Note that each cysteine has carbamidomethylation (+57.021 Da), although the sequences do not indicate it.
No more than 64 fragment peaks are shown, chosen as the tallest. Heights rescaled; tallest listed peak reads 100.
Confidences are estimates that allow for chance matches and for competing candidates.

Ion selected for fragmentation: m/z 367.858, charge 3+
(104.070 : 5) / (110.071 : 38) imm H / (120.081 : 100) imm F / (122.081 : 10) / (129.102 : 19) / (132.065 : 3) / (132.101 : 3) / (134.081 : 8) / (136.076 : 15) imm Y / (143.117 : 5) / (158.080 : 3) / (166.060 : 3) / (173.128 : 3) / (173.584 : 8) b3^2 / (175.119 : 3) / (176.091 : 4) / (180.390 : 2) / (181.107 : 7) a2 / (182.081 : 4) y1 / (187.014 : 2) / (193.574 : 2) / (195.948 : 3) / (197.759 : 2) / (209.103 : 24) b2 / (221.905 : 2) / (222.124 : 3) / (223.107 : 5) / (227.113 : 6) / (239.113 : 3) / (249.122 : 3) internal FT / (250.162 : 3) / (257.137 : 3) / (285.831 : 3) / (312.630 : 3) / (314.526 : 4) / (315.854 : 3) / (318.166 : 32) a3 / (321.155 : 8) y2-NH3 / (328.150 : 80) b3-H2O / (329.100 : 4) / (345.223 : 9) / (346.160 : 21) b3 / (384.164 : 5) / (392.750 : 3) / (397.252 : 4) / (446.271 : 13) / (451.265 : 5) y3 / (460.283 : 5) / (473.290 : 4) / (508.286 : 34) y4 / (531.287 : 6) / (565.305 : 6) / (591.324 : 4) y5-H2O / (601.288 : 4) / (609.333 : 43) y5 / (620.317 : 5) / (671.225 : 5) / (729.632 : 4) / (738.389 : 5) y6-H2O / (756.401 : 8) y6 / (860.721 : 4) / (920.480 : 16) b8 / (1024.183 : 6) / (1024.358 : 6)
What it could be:
1) HAHFTGLRY	very high, 99%
Elemental formula: C51H72N16O12; Monoisotopic mass: 1100.5516 Da; Share of listed intensity explained: 68%; From protein: Seipin (BSCL2, Q96G97); Protein positions: 217-225; Measured neutral mass: 1100.552 Da

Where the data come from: Conditions of this sample: organism: Homo sapiens infected with Mycobacterium bovis BCG; strain: THP-1; material: macrophage-like cells (PMA-differentiated); treatment: infection with BCG-GFP; extract: HLA class I-bound peptides (W6/32 immunoprecipitation); fraction: pooled odd HPLC fractions. Digestion enzyme: none used. The experiment used Orbitrap Fusion Lumos as its mass spectrometer.